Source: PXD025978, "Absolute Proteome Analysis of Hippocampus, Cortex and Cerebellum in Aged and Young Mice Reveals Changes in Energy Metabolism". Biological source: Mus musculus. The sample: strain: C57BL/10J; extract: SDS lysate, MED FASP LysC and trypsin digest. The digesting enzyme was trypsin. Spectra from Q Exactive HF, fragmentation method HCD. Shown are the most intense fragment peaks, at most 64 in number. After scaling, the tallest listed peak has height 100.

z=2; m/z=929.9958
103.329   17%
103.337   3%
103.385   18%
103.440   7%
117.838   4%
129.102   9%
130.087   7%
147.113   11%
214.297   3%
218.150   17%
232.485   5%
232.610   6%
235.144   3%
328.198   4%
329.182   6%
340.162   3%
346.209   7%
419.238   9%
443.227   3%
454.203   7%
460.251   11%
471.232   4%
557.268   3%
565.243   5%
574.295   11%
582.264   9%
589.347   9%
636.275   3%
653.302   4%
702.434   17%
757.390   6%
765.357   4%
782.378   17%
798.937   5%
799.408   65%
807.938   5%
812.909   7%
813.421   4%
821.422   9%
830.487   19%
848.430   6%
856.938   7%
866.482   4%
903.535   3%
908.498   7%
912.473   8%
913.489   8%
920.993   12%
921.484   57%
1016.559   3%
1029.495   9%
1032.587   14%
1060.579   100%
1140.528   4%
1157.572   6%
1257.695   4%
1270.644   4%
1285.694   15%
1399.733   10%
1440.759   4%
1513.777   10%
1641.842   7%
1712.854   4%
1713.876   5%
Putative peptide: YVRGLLQTEPQNNQAK (confidence 99%)
Modifications: none | Chemical formula: C80H131N25O26 | Precursor error: +3.9 ppm | Cleavages seen: 11 of 15 | From protein: Mitochondrial fission 1 protein (Fis1, Q9CQ92) | Protein positions: 93-108 | Protein's organism: Mus musculus
Annotated peaks: b9 (1060.579) | y7 (799.408) | precursor-NH3²⁺ (921.484) | b7 (830.487) | y2 (218.150) | y7-NH3 (782.378) | b6 (702.434) | b11 (1285.694) | a9 (1032.587) | precursor-H2O²⁺ (920.993) | y5 (574.295) | y4 (460.251) | y1 (147.113) | b12 (1399.733) | b13 (1513.777) | b5 (589.347) | y1-H2O (129.102) | b3 (419.238) | b14²⁺ (821.422) | internal PQNNQ (582.264) | y9 (1029.495) | internal PQNN (454.203) | y1-NH3 (130.087) | b14 (1641.842) | y3 (346.209) | b14-NH3²⁺ (812.909) | b15²⁺ (856.938) | b15-NH3²⁺ (848.430) | b13²⁺ (757.390) | y10 (1157.572) | y3-NH3 (329.182) | y14²⁺ (798.937) | y13 (1440.759) | y11 (1270.644) | y3-H2O (328.198) | y10-NH3 (1140.528) | b15 (1712.854) | internal PQNNQA (653.302) | a11 (1257.695) | internal PQN (340.162) | y5-NH3 (557.268) | y4-NH3 (443.227) | a2 (235.144)